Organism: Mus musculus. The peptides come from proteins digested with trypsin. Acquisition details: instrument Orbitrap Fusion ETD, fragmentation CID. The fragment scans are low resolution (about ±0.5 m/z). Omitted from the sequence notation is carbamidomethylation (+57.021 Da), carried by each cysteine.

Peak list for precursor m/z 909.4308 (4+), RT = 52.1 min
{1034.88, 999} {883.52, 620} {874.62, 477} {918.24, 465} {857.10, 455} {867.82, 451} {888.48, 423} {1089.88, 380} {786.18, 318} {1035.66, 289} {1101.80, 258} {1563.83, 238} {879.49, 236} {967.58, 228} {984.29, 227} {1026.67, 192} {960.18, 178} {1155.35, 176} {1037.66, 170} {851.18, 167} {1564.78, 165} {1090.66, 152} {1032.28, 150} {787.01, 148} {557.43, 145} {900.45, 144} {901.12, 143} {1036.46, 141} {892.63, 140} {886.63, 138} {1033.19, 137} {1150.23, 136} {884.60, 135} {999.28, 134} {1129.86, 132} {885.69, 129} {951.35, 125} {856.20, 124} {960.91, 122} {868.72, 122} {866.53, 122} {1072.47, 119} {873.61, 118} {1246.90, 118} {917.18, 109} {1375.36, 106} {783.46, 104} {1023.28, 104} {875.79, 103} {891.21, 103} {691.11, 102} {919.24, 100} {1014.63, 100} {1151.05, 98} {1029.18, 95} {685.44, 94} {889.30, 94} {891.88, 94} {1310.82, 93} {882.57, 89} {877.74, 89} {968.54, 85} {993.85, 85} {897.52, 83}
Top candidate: ANFSLPEKCDYMDEVTYGELEKEEAQPIVTK as its M+1 isotope (55%); AN[Deamidated]FSLPEKCDYMDEVTYGELEKEEAQPIVTK (30%)
Neutral mass: 3633.694 Da (M+1 peak)
Explained peaks (first sequence):
- y5, 557.43
- y6, 685.44
- y14(2+) or b13(2+), 786.18
- b14(2+), 851.18
- y15(2+), 867.82
- b15(2+), 900.45
- y16(2+), 918.24
- b16(2+), 951.35
- y17(2+), 967.58
- y9, 1014.63
- b26(3+), 1026.67
- y18(2+) or b17(2+), 1032.28
- y26(3+), 1034.88
- y27(3+), 1072.47
- y19(2+), 1089.88
- y20(2+), 1155.35
- b21(2+), 1246.90
- b22(2+), 1310.82
- b23(2+), 1375.36